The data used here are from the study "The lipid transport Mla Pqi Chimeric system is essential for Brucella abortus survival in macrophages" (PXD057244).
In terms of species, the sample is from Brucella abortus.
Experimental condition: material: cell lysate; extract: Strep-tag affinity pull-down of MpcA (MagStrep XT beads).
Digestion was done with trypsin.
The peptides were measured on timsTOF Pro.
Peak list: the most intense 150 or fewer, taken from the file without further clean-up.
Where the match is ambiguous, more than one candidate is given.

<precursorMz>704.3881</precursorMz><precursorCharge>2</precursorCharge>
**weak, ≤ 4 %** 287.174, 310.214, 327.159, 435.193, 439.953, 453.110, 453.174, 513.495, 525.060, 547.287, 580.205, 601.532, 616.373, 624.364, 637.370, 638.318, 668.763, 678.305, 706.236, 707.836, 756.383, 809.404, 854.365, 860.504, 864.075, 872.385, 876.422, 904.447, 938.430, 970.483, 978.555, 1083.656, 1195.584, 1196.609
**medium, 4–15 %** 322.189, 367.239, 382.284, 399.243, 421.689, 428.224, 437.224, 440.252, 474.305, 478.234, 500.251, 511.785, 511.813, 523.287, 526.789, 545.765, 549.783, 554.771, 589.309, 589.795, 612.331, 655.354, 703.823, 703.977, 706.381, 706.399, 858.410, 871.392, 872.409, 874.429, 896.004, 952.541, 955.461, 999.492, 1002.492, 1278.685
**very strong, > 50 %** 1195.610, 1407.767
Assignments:
310.214  b3
322.189  y2
440.252  int PVKD
500.251  y8++
549.783  y9++
589.309  y10-H2O++
589.795  y10-NH3++
854.365  y7-NH3
871.392  y7
999.492  y8
1195.610  y10
1196.609  y10 13C
1407.767  parent
Ranked matches:
1. VLPVKDTAFDFR (confidence 90%)
Modified residues: none
Chemical formula: C66H102N16O18
Explained intensity: 49%
Cleavages seen: 5 of 11
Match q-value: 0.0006
Protein's organism: Brucella abortus
Observed mass: 1406.762 Da